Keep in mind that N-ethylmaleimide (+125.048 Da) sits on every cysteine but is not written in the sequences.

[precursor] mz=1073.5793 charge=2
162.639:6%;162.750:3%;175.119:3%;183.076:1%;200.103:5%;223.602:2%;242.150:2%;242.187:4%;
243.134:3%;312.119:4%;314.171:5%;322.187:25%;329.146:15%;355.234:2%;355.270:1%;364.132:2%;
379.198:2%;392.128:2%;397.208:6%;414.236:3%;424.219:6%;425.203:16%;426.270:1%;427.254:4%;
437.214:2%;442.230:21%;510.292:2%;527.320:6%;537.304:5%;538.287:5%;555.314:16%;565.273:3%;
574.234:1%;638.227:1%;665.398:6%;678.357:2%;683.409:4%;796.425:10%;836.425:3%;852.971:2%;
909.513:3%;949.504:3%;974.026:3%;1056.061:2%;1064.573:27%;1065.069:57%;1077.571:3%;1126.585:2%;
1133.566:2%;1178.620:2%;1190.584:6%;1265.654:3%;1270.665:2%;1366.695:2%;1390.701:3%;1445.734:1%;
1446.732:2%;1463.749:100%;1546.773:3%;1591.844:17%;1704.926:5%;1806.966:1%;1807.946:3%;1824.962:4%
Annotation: 175.119: y1, 183.076: b2-NH3, 200.103: b2, 242.150: QI internal, 242.187: LK internal, 243.134: EL internal, 312.119: b3-NH3, 314.171: AEL internal, 322.187: y2, 329.146: b3, 355.270: LLK internal, 414.236: a4, 424.219: b4-H2O, 425.203: b4-NH3, 427.254: AELL internal, 437.214: y3, 442.230: b4, 527.320: a5, 537.304: b5-H2O, 538.287: b5-NH3, 555.314: b5, 565.273: y4, 665.398: b6-H2O, 678.357: y5, 683.409: b6, 796.425: y14²⁺, 836.425: y7, 852.971: y15²⁺, 909.513: y16²⁺, 949.504: y8, 974.026: y17²⁺, 1064.573: precursor-H2O²⁺, 1065.069: precursor-NH3²⁺, 1077.571: y9, 1178.620: y10, 1265.654: y11, 1366.695: y12, 1445.734: y13-H2O, 1446.732: y13-NH3, 1463.749: y13, 1591.844: y14, 1704.926: y15, 1806.966: b17-H2O, 1807.946: b17-NH3, 1824.962: b17
What it could be:
* QAELLKPTSTQISAIQDFR: 99%
Modifications: none | Elemental formula: C94H156N26O31 | Monoisotopic mass: 2145.1430 Da | From protein: Adenylyl cyclase-associated protein (capt, Q9VPX6) | Protein positions: 419-437 | Taxon: Drosophila melanogaster

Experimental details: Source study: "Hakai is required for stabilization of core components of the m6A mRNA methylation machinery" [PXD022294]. Species of origin: Drosophila melanogaster. Sample conditions: strain: S2R+; material: cells; genotype: control knockdown (lacZ dsRNA). Proteins were proteolysed with trypsin. Instrument: Q Exactive Plus; fragmentation: HCD.